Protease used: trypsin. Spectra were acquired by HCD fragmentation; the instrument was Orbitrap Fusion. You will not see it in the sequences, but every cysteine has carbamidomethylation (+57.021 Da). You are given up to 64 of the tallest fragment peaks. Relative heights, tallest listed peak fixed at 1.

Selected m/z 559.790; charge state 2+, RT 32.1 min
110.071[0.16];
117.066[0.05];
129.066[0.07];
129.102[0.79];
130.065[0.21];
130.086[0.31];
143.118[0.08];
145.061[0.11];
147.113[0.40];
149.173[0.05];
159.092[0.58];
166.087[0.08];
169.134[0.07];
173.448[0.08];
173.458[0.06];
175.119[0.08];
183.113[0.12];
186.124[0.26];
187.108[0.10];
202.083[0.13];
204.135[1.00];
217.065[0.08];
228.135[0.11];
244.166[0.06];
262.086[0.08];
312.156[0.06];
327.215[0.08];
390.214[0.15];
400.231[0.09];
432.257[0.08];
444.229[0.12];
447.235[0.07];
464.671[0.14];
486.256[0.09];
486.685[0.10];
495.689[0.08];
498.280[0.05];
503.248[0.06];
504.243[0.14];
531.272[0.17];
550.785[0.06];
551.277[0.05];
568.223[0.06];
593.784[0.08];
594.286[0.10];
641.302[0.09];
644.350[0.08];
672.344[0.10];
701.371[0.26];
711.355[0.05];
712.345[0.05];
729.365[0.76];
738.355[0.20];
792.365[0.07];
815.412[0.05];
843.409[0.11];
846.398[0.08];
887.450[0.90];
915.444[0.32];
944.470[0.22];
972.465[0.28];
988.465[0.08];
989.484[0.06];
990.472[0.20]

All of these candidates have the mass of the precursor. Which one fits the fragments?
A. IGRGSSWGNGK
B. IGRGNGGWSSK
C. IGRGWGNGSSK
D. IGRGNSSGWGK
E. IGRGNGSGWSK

Answer: D, IGRGNSSGWGK.

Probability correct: 99%
Ion assignments: y1 (147.113) | y2 (204.135) | y3 (390.214) | y4 (447.235) | y8 (792.365) | y10^2+ (503.248) | b3 (327.215) | b5 (498.280) | b7 (672.344) | b8 (729.365) | b9 (915.444) | b10 (972.465) | y1-H2O (129.102) | y1-NH3 (130.086) | y2-H2O (186.124) | y2-NH3 (187.108) | y10-NH3 (988.465) | b8-H2O (711.355) | b8-NH3 (712.345) | a2 (143.118) | a7 (644.350) | a8 (701.371) | a9 (887.450) | a10 (944.470) | parent-H2O^2+ (550.785) | parent-NH3^2+ (551.277) | SG-CO internal (117.066) | SG internal (145.061) | NS internal (202.083) | W immonium (159.092)
Looks chimeric with: GAVM[Oxidation]NPVDHPHGGGEGK (3+, m/z 558.93): b2 (129.066) | b3 (228.135) | y6 (504.243) | y7 (641.302) | y8 (738.355)